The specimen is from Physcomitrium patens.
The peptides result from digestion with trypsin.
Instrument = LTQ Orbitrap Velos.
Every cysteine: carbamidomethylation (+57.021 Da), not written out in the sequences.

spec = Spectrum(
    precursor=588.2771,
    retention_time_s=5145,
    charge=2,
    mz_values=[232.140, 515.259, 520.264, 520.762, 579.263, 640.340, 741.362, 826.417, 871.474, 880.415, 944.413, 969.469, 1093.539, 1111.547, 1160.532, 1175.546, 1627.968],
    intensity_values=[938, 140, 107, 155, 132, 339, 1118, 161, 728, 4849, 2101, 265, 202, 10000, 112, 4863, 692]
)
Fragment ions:
* 1175.55 = precursor
* 880.42 = b8-CH4SO
* 944.41 = b8
* 741.36 = y7-NH3
* 232.14 = y2
* 871.47 = y8
* 969.47 = y9-NH3
* 515.26 = y5
* 579.26 = precursor-H2O++
Top candidate: [Acetyl]-M[Oxidation]DISRAPDGR
Posterior probability: 90%
Error: -0.4 ppm | Matched intensity: 56% | Cleavages seen: 3 of 9 | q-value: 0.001 | From protein: Amino acid transporter transmembrane domain-containing protein (LOC112292452, A9T9K3) | Location: 1-10 | Residues whose order the peaks leave open: M1-D2, I3-R5, A6-D8, G9-R10